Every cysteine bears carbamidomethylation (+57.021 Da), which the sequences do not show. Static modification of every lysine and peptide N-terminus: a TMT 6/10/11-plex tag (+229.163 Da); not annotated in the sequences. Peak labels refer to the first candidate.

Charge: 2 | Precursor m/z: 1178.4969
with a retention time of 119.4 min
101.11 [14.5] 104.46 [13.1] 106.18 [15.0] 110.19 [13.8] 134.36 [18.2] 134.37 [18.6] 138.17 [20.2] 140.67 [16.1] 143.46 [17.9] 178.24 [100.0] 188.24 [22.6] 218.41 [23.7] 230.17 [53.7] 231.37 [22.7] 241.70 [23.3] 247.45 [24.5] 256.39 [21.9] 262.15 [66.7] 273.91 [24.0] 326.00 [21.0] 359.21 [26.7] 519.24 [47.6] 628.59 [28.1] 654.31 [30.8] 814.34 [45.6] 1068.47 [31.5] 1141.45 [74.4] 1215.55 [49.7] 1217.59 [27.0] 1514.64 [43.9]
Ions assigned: 262.15 (y2 +SR), 1068.47 (y9), 1215.55 (y10 +F), 1514.64 (y13 +PSD), 359.21 (b1 +E), 519.24 (b2 +C), 1141.45 (b7), 654.31 (a3), 230.17 (whole tag)
Ranking:
1. ECYCPSDFPSALYCDSR	probable
Mods: only the fixed ones
Molecular formula: C97[13C]4H147N24[15N]O34S3
Precursor mass error: -0.7 ppm
Matched intensity: 44%
Cleavages seen: 6 of 16
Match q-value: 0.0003
From protein: LRRNT domain-containing protein (PRELP, A0ABI7XYS0)
Location: 73-89
Taxon: Felis catus
Stretches of unproven order: Y3-C4, P5-D7, P9-D15, S16-R17

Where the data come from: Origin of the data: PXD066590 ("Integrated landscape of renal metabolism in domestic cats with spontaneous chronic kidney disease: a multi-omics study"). Material from Felis catus was analysed. Proteolytic enzyme: trypsin. Instrument used: Orbitrap Fusion Lumos.